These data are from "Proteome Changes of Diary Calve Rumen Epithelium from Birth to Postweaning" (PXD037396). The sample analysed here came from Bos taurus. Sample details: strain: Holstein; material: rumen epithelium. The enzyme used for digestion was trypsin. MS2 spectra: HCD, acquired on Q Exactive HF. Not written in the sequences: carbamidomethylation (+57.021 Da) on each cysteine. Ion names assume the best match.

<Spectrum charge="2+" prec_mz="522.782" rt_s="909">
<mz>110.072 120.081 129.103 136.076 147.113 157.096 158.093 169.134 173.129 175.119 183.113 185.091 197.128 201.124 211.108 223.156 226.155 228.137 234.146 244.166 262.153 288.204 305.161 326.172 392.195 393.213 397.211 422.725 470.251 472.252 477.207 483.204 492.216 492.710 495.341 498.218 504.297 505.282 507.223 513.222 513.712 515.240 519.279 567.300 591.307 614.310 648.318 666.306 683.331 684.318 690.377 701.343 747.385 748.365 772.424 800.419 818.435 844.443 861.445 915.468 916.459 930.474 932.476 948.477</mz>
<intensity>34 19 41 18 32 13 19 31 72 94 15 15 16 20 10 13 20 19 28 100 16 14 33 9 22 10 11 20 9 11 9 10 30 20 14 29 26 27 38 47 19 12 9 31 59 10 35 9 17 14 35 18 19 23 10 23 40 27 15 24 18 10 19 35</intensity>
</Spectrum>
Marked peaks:
y1-18 129.103
y1 147.113
a2 173.129
b2-18 183.113
b2 201.124
y2 234.146
y8^2 422.725
y5 519.279
y6 648.318
y7 747.385
y8 844.443
Match: TVPVEAVN[+0.9840]SK [95%]
PTMs: deamidation on N8
Molecular formula: C45H77N11O17
Calculated mass: 1043.5499 Da
Cleavages seen: 6 of 9
Protein's organism: Bos taurus
Observed mass: 1043.549 Da
Order not shown by the fragments: T1-V2, A6-N8